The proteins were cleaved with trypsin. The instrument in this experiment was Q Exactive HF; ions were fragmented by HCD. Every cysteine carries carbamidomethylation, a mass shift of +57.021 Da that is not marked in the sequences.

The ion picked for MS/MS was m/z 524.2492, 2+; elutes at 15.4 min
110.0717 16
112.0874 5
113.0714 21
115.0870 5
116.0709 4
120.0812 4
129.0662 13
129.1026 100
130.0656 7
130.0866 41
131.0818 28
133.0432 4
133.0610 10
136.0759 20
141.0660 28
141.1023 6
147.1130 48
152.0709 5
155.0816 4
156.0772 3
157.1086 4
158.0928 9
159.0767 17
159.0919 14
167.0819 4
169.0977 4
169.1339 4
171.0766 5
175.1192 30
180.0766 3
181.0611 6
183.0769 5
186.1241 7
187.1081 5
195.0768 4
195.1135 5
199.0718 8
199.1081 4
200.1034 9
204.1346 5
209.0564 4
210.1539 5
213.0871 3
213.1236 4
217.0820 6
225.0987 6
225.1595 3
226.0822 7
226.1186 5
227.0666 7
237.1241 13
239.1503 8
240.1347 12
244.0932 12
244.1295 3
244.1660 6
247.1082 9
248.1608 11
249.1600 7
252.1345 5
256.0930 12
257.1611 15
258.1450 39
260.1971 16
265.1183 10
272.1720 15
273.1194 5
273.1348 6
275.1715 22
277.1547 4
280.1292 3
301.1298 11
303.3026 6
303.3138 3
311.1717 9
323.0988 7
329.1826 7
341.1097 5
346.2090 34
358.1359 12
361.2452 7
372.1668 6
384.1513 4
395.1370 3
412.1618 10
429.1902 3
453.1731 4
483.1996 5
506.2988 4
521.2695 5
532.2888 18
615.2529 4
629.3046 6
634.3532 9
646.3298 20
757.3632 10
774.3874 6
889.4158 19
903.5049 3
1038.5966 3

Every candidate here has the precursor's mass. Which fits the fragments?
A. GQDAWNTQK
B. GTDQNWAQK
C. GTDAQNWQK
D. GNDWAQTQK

(B)
Number of matched b and y ions: 2 for A, 8 for B, 5 for C and 2 for D.

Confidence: 99%
Peak assignments: 129.1026 -> y(1)-H2O, 130.0866 -> y(1)-NH3, 131.0818 -> a(2), 141.0660 -> b(2)-H2O, 147.1130 -> y(1), 159.0767 -> b(2), 159.0919 -> Imm-W, 256.0930 -> b(3)-H2O, 257.1611 -> y(2)-H2O, 258.1450 -> y(2)-NH3, 275.1715 -> y(2), 329.1826 -> y(3)-NH3, 346.2090 -> y(3), 358.1359 -> int. DQN, 372.1668 -> int. NWA, 384.1513 -> b(4)-H2O, 429.1902 -> int. QNW, 532.2888 -> y(4), 629.3046 -> y(5)-NH3, 646.3298 -> y(5), 757.3632 -> y(6)-NH3, 774.3874 -> y(6), 889.4158 -> y(7)